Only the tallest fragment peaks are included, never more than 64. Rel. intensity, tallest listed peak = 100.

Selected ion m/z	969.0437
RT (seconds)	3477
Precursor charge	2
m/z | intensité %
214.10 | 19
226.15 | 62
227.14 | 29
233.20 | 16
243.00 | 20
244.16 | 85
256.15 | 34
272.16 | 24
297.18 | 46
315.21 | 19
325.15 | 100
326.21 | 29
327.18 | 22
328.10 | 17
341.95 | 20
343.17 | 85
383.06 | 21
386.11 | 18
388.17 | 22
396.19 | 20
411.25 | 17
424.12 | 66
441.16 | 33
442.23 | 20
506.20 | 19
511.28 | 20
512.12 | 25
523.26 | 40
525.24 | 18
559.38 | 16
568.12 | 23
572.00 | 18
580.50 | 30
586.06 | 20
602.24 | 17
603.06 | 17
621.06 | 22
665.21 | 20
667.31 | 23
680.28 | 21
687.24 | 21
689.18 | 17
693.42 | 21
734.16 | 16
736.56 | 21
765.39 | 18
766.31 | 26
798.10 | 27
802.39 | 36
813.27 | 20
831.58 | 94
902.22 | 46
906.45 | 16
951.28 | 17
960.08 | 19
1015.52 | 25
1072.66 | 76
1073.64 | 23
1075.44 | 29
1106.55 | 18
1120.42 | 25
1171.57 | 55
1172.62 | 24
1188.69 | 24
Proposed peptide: DKVPAGVVVGLAPLDDMLK [0.99]
Mods: none; Calculated mass: 1936.0703 Da; Precursor mass error: +1.3 ppm; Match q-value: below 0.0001; Stretches of unproven order: D1-K2, P4-A5, D16-K19
Assigned peaks: 506.20 -> y4 | 621.06 -> y5 | 734.16 -> y6 | 831.58 -> y7 | 902.22 -> y8 | 1015.52 -> y9 | 1072.66 -> y10 | 1171.57 -> y11 | 798.10 -> y16^2 | 244.16 -> b2 | 343.17 -> b3 | 511.28 -> b5 | 568.12 -> b6 | 667.31 -> b7 | 766.31 -> b8 | 1106.55 -> b12 | 226.15 -> b2-H2O | 325.15 -> b3-H2O | 315.21 -> a3 | 960.08 -> precursor-H2O^2 | 1073.64 -> y10 iso1 | 1172.62 -> y11 iso1

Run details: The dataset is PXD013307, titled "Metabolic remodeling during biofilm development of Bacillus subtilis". This sample is of Bacillus subtilis subsp. subtilis NCIB 3610 = ATCC 6051 = DSM 10 origin. Conditions of this sample: strain: NCIB 3610; material: pellicle biofilm cells; time: 28 h. Enzyme used for proteolysis: trypsin. The peptide ions were fragmented by HCD. Fragment m/z values are accurate only to about 0.5.